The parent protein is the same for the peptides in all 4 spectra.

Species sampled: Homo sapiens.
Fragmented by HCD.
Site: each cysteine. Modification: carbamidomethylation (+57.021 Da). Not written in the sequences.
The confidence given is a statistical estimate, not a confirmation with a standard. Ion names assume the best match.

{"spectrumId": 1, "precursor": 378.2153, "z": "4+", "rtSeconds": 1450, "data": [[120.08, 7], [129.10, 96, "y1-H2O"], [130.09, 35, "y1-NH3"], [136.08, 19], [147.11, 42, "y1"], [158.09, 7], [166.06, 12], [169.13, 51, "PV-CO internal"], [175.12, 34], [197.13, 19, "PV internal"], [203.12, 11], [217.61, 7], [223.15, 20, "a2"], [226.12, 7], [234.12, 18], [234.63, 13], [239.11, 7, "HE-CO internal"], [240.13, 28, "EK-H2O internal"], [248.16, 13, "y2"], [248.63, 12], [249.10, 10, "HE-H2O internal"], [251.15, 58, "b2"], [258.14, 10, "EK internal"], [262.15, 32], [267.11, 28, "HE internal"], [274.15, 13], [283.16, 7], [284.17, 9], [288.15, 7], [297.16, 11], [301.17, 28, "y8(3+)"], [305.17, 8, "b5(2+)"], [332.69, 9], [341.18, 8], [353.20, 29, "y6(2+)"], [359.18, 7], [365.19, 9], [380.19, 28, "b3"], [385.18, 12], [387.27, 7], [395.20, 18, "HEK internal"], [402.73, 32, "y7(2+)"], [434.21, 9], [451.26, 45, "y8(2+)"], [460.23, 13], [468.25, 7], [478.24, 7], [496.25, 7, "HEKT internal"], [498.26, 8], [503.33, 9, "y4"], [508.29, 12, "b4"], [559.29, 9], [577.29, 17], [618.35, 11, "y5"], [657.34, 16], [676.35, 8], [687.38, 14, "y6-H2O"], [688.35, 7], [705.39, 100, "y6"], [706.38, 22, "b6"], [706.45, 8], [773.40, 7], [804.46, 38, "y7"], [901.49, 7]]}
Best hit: LHEKTPVSDRVTK (confident)

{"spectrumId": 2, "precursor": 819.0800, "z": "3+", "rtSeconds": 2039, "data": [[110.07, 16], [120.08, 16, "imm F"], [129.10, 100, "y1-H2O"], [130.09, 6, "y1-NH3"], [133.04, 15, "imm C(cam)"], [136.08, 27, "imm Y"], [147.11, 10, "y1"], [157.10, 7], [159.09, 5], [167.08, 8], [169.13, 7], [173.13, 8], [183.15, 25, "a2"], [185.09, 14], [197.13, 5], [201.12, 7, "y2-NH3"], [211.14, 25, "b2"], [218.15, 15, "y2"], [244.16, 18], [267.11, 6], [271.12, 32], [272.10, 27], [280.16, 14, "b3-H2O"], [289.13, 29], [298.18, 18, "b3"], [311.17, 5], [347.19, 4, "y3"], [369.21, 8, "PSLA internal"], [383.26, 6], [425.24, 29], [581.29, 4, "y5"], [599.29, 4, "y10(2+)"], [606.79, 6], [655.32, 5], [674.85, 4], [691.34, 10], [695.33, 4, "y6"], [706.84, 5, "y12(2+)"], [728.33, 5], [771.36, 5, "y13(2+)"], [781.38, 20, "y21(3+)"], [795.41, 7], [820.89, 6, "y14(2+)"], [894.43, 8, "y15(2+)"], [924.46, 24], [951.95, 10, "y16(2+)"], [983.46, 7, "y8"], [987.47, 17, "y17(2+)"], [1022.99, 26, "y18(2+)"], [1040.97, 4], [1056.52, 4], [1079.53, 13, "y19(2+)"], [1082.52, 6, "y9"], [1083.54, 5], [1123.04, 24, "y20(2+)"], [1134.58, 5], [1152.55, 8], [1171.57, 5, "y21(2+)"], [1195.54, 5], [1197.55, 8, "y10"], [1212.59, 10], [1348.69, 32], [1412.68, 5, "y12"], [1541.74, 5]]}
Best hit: LPSLAADFVESKDVCKNYAEAK (confident)

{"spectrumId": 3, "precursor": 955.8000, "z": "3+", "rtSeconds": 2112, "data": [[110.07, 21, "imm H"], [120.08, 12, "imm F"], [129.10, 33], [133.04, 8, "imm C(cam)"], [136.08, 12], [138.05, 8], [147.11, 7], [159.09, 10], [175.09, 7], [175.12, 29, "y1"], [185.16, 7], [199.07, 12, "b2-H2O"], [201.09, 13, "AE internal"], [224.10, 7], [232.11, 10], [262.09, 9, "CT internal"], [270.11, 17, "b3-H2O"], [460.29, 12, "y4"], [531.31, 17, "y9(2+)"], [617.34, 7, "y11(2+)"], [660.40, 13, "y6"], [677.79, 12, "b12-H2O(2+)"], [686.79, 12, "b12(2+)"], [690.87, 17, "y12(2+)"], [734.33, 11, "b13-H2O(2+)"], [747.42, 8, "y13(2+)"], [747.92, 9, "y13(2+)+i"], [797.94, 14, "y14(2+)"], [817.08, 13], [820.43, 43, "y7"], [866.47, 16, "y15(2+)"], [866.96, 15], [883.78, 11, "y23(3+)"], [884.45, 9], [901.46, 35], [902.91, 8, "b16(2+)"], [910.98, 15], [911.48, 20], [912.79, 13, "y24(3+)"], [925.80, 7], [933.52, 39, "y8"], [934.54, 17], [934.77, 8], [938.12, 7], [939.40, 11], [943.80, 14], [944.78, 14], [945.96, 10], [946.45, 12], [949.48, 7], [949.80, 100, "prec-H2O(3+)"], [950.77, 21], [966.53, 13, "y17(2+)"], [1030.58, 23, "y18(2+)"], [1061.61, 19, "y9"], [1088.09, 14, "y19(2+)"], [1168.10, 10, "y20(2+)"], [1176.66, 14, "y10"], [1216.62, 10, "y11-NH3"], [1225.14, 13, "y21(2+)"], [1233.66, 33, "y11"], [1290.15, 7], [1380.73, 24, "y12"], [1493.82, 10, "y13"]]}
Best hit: ESAENCDKSLHTLFGDKLCTVATLR (confident)

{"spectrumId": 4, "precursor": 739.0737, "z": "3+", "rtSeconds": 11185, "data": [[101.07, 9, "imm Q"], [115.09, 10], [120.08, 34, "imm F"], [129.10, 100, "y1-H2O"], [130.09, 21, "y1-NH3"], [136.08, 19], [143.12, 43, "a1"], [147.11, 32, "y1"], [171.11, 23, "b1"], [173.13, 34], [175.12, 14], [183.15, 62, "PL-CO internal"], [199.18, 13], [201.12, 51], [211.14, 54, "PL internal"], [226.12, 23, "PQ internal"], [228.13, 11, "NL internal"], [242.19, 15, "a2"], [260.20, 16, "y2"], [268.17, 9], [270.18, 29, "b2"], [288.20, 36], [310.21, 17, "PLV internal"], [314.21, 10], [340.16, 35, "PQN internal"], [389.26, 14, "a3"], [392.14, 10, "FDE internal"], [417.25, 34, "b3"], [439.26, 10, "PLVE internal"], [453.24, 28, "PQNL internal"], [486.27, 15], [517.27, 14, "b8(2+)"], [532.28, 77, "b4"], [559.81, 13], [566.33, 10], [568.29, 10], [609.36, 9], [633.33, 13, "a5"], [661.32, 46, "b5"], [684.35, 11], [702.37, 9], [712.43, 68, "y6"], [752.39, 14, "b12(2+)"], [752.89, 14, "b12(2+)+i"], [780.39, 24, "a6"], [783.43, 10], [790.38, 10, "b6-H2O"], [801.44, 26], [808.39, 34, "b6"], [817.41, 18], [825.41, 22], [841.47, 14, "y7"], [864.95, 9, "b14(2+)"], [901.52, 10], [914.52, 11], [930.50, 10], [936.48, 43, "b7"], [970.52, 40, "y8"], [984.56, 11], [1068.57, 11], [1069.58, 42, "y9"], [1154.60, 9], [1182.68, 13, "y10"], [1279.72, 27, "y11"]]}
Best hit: [Acetyl]-KVFDEFKPLVEEPQNLIK (confident)

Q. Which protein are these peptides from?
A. Albumin (ALB, P02768).

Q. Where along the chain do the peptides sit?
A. ESAENCDKSLHTLFGDKLCTVATLR (81-105), LPSLAADFVESKDVCKNYAEAK (326-347), KVFDEFKPLVEEPQNLIK (396-413), LHEKTPVSDRVTK (487-499).

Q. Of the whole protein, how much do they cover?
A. Sequence coverage: 78/609 residues, 13%.